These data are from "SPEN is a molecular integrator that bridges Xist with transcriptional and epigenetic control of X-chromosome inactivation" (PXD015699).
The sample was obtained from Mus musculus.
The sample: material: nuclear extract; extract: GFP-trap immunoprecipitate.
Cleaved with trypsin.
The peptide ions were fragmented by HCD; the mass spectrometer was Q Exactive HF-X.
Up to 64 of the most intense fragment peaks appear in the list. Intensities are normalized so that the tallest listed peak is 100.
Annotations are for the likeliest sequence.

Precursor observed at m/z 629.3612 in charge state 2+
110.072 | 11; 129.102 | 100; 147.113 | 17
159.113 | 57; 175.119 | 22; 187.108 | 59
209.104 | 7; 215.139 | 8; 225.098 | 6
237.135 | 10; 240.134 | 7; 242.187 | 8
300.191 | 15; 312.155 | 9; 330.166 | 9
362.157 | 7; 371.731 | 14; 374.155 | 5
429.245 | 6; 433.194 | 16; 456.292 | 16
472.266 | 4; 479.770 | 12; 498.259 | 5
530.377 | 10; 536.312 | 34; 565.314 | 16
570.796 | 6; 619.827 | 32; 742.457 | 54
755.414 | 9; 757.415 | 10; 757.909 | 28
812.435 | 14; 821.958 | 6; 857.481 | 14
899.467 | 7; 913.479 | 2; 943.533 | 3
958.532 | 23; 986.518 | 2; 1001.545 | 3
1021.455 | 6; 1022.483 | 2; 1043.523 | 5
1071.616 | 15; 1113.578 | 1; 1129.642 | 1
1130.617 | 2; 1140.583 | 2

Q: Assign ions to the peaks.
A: 147.113 (y1 +K), 530.377 (y4 +KVR), 742.457 (y6 +PD), 371.731 (y6^2), 857.481 (y7 +D), 429.245 (y7^2), 958.532 (y8 +T), 479.770 (y8^2), 1071.616 (y9 +L), 536.312 (y9^2), 187.108 (b2 +SV), 300.191 (b3 +L), 129.102 (y1-18), 498.259 (b5-18), 159.113 (a2), 215.139 (int(LT)), 312.155 (int(LTD-18)), 330.166 (int(LTD))

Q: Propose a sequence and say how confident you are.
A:
1. SVLTDPDKVRK 0.99
Another precursor seems to contribute: SHHAPMSPGSSGGGGQPLAR [z=3] - 175.119 (y1), 225.098 (b2), 362.157 (b3), 433.194 (b4), 456.292 (y4), 755.414 (y8), 812.435 (y9), 899.467 (y10), 1043.523 (y12)